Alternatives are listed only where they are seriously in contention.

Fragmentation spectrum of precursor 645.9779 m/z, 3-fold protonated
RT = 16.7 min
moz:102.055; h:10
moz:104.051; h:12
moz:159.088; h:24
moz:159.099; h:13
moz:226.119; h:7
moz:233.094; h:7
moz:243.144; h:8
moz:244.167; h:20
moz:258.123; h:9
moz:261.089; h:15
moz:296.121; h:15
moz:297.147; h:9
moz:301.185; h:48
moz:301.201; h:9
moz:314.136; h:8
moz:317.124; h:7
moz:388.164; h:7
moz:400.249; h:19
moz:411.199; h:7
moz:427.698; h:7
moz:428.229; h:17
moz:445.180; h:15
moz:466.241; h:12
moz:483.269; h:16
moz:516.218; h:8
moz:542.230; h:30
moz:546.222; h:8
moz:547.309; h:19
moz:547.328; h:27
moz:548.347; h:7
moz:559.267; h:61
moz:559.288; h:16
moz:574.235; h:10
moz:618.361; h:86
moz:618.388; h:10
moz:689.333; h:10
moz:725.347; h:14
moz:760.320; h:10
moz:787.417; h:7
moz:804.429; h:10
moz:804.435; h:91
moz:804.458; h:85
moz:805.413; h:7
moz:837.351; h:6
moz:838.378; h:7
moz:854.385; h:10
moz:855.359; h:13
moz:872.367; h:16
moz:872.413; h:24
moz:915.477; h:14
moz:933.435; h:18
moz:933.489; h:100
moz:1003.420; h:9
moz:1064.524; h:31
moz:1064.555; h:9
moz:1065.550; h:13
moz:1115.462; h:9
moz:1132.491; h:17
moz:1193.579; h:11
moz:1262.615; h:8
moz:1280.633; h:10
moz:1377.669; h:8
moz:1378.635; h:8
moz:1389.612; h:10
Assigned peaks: 244.167 -> y2 +PK, 301.185 -> y3 +G, 400.249 -> y4 +V, 547.328 -> y5 +F, 618.361 -> y6 +A, 804.435 -> y7 +W, 933.489 -> y8 +E, 1064.524 -> y9 +M, 1193.579 -> y10 +E, 1003.420 -> b9, 1132.491 -> b10 +E, 1389.612 -> b12 +WA, 787.417 -> y7-NH3, 915.477 -> y8-H2O, 725.347 -> b7-H2O, 854.385 -> b8-H2O, 855.359 -> b8-NH3, 427.698 -> b8-H2O++, 1115.462 -> b10-NH3, 760.320 -> b13-NH3++, 838.378 -> b15-NH3++, 233.094 -> internal EM-CO, 258.123 -> internal WA, 261.089 -> internal EM, 102.055 -> E immonium, 104.051 -> M immonium
Candidate: AKANM[+15.9949]PNEMEWAFVGPK
Certainty: 0.98
Modifications: oxidation on M5
Elemental formula: C86H130N22O25S2
Precursor mass error: +5.2 ppm
Explained intensity: 52%
Cleavages seen: 9 of 16
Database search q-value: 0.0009
Residues the ladder does not order: A1-N7, P16-K17

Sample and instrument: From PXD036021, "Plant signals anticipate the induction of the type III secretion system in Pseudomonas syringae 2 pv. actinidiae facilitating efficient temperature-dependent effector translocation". Species sampled: Pseudomonas syringae. Digested with trypsin. Run on TripleTOF 5600.